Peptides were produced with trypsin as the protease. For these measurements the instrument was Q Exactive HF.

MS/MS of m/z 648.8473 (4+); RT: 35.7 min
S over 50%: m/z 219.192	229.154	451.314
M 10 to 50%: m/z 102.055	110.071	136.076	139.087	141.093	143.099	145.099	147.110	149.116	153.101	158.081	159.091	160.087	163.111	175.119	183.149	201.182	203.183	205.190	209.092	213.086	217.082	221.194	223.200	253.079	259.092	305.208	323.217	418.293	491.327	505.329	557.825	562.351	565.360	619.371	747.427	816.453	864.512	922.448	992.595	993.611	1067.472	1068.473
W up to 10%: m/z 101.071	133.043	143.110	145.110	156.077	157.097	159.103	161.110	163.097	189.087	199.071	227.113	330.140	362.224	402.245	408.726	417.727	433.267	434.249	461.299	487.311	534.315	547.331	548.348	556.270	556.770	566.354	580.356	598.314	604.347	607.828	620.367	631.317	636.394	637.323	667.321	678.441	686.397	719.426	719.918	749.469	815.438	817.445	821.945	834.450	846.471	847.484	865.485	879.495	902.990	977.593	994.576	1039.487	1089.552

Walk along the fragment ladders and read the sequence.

Neutral mass 2591.360 Da (precursor m/z 648.8473, 4+).

y series, read from the C-terminus, starting from water plus a proton (19.018):
y1 451.314: +432.296 = K(+304.21)
y2 565.360: +114.046 = N
y3 678.441: +113.081 = L/I
y4 749.469: +71.028 = A
y5 864.512: +115.043 = D
y6 977.593: +113.081 = L/I
The last y ion falls 1614.77 short of MH+, which corresponds to a gap that this step does not resolve

The b-ion series, read from the N-terminus, with a start of 1.007 (one proton):
b1 418.293: +417.286 = L/I with the terminal +304.21
b2 505.329: +87.036 = S
b3 562.351: +57.022 = G
b4 619.371: +57.020 = G
b5 747.427: +128.056 = Q
b6 834.450: +87.023 = S

Joining the ladders at b 834.450 and y 977.593: 781.33 = a gap that this step does not resolve

These singly charged ions give only part of the sequence: [iTRAQ8plex]-LSGGQS[781.33]LDALNK[iTRAQ8plex]. Leu and Ile weigh the same, so both are written L.

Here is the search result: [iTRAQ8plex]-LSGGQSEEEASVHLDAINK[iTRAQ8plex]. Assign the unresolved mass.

- EEEASVH: calculated 781.324, observed 781.33
Peptide mass: 2591.365 Da (calculated).

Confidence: confident
What each peak is: imm(Q) (101.07), imm(E) (102.06), imm(H) (110.07), int(SGGQ) (330.14), b1 (418.29), y9(3+) (434.25), y1 (451.31), b2-H2O (487.31), b2 (505.33), y7(2+) (557.83), b3 (562.35), y2 (565.36), b4 (619.37), y3 (678.44), y10(2+) (686.40), b5 (747.43), y4 (749.47), y12(2+) (815.44), b6-H2O (816.45), b6-NH3 (817.45), b6 (834.45), y5-NH3 (847.48), y5 (864.51), b15(2+) (922.45), y6 (977.59)